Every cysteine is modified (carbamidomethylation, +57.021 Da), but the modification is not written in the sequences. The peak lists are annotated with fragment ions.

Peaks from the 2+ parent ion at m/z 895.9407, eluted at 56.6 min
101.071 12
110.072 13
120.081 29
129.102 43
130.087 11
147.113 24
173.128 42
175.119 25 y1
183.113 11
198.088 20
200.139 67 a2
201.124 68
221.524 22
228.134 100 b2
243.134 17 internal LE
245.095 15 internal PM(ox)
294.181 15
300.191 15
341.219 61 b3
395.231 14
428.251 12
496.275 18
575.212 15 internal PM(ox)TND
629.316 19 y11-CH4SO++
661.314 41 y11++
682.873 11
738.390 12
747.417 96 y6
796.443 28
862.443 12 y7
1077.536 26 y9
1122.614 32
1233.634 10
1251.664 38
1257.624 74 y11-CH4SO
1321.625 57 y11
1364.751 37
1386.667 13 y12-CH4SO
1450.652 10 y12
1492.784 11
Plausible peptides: {"NLLEPM(ox)TNDPVNYVR": "99%"}
PTMs: oxidation on M6 | Chemical formula: C77H123N21O26S | Calculated monoisotopic mass: 1789.8669 Da | Share of listed intensity explained: 54% | Taxon: Homo sapiens | Neutral mass: 1789.867 Da | Stretches of unproven order: N1-L2, P5-M6, T7-N8, P10-V14
Further peaks fit a co-eluting peptide: TVVQLEGDNKLVTTFK, charge 2, m/z 896.50; its peaks: y1 147.113, b2 201.124, y2 294.181, b3 300.191, y3 395.231, b4 428.251, y4 496.275, y10 1122.614, y11 1251.664, y12 1364.751

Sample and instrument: Sample origin: Homo sapiens. Conditions of this sample: material: liver tissue; method: LC-MS/MS, Q Exactive HF. The experiment used HCD for fragmentation.